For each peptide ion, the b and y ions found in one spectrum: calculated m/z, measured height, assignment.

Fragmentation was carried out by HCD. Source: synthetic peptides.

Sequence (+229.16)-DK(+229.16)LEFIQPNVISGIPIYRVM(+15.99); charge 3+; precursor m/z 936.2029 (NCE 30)
345.197|3% b1
397.715|3% y6++
408.273|1% b3++
421.223|2% y3
472.794|7% b4++
546.329|15% b5++
584.286|2% y4
602.871|25% b6++
666.900|100% b7++
715.426|3% b8++
737.908|7% y13++
772.448|30% b9++
794.423|36% y6
821.982|37% b10++
878.524|16% b11++
907.507|2% y7
922.040|5% b12++
944.582|3% b4
950.551|8% b13++
964.528|10% y8
1007.093|9% b14++
1051.560|22% y9
1091.650|4% b5
1164.645|13% y10
1204.734|7% b6
1263.713|3% y11
1332.793|17% b7
1377.756|2% y12
1474.809|13% y13

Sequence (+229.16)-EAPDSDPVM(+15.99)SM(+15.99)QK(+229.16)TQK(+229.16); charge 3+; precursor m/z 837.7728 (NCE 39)
359.213|62% b1
376.276|21% y1
430.250|63% b2
481.824|6% y4++
504.334|16% y2
527.303|2% b3
545.853|11% y5++
605.382|17% y3
619.371|5% y6++
642.330|37% b4
662.887|3% y7++
729.362|6% b5
736.404|2% y8++
834.465|7% y10++
844.389|100% b6
941.441|2% b7
962.640|4% y4
1040.510|7% b8
1041.534|3% y14++
1090.698|2% y5

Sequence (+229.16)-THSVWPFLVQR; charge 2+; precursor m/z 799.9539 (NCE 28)
175.119|51% y1
331.218|77% b1
402.246|7% y3
468.277|41% b2
469.258|9% b6++
542.792|17% b7++
555.309|37% b3
599.335|26% b8++
634.849|29% y10++
654.377|47% b4
759.451|100% y6
840.457|63% b5
945.531|50% y7
1044.599|16% y8
1131.631|44% y9
1268.690|41% y10
1424.789|14% b10

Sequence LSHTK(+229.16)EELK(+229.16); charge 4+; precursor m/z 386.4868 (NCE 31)
201.123|2% b2
245.184|2% y2++
338.182|3% b3
352.196|2% b7+++
376.276|100% y1
389.891|1% b8+++
398.748|5% b5++
463.269|13% b6++
477.285|6% y8+++
489.360|16% y2
527.790|17% b7++
552.855|3% y5++
603.379|7% y6++
618.402|4% y3
747.445|2% y4

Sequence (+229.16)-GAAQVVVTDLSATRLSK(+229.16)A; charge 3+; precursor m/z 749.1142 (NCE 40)
287.192|22% b1
358.229|31% b2
402.269|4% y5++
429.266|36% b3
447.313|13% y2
452.793|2% y6++
488.311|4% y7++
531.827|4% y8++
534.345|29% y3
557.324|100% b4
588.369|95% y9++
645.883|5% y10++
647.429|27% y4
656.393|82% b5
696.406|5% y11++
745.941|11% y12++
755.461|60% b6
795.475|11% y13++
799.957|5% b14++
845.009|7% y14++
854.530|20% b7
856.499|2% b15++
900.015|2% b16++
904.578|4% y6
909.038|9% y15++
944.557|5% y16++
955.577|5% b8
975.615|5% y7
980.075|4% y17++
1062.647|7% y8
1070.604|27% b9
1175.731|15% y9
1183.688|2% b10
1290.758|5% y10
1391.806|13% y11
1490.874|11% y12
1589.942|9% y13

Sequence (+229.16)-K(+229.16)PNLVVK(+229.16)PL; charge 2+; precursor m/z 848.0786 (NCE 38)
229.155|7% y2
456.308|5% b4++
505.842|9% b5++
506.342|3% y7++
555.376|5% b6++
586.413|31% y3
587.428|100% b1
684.481|2% b2
685.481|12% y4
734.005|93% b7++
782.531|2% b8++
784.549|6% y5
798.524|6% b3
897.633|2% y6
911.608|13% b4
1010.676|20% b5
1011.676|7% y7
1108.729|29% y8
1109.745|26% b6
1467.003|2% b7

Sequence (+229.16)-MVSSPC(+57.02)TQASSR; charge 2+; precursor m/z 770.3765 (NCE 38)
175.119|47% y1
262.151|8% y2
349.183|8% y3
361.211|100% b1
420.220|10% y4
460.279|40% b2
547.311|29% b3
548.279|8% y5
634.343|62% b4
649.326|7% y6
891.427|19% b6
906.410|33% y8
992.474|5% b7
993.442|21% y9
1080.474|49% y10
1120.533|10% b8
1179.542|35% y11
1365.634|7% b11

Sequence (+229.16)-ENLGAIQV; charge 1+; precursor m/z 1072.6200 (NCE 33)
246.145|3% y2
359.213|19% b1
473.256|35% b2
586.340|30% b3
643.361|45% b4
714.398|100% b5
827.482|58% b6
955.541|29% b7

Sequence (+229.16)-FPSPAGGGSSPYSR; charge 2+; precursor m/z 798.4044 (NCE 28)
175.119|7% y1
377.239|100% b1
474.291|3% b2
518.246|10% y11++
522.267|5% y4
561.323|14% b3
561.762|3% y12++
609.299|1% y5
610.289|11% y13++
729.413|5% b5
810.374|2% y8
843.456|2% b7
867.396|6% y9
900.478|2% b8
987.510|3% b9
1035.485|13% y11
1074.542|10% b10
1122.517|5% y12
1219.570|95% y13
1334.658|2% b12
1421.690|3% b13

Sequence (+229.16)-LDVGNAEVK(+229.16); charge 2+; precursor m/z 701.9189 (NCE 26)
343.254|35% b1
376.276|47% y1
458.281|100% b2
475.344|47% y2
557.350|36% b3
604.387|15% y3
614.371|12% b4
675.424|17% y4
728.414|17% b5
789.467|12% y5
799.451|16% b6
846.488|50% y6
928.494|42% b7
945.557|62% y7
1027.562|29% b8
1060.584|42% y8